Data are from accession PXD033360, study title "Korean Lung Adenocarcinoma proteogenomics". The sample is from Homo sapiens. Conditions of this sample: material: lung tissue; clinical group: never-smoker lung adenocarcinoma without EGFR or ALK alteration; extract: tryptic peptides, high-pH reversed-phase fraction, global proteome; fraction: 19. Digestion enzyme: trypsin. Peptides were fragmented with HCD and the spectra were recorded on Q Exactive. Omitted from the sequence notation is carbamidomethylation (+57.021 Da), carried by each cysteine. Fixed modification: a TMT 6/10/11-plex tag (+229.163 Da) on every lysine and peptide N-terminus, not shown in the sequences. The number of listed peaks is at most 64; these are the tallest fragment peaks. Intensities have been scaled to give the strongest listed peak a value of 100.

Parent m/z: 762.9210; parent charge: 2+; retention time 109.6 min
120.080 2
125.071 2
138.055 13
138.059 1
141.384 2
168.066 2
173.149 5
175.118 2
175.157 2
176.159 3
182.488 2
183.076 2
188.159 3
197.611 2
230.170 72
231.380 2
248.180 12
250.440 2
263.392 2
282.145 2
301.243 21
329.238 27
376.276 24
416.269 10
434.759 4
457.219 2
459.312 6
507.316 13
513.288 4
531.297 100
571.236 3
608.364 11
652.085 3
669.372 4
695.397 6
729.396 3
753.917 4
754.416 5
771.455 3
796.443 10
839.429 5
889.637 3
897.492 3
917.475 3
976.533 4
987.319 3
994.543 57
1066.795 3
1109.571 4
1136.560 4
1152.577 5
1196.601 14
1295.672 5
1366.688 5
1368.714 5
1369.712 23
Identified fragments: b3 = 531.297 | cleaved tag = 230.170 | y7 = 994.543 | b1 = 329.238 | y1 = 376.276 | a1 = 301.243 | y9 = 1196.601 | y2 = 507.316 | y3 = 608.364 | b2 = 416.269 | y5 = 796.443 | y4 = 695.397 | precursor-H2O^2+i = 754.416 | precursor-H2O^2 = 753.917 | y7-H2O = 976.533 | y8 = 1109.571 | b3-H2O = 513.288 | b7 = 917.475 | b5 = 729.396 | y6 = 897.492
Likeliest peptide: VSDPTTSTMK
Confidence: 99%
PTMs: only the fixed ones
Molecular formula: C59[13C]8H115N13[15N]2O22S
Theoretical neutral mass: 1523.8271 Da
Matched intensity: 73%
Bond coverage: 9 of 9
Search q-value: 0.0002
Source protein: Collagen alpha-1(XII) chain (COL12A1, Q99715)
Species: Homo sapiens
Measured neutral mass: 1523.827 Da
Residues the ladder does not order: none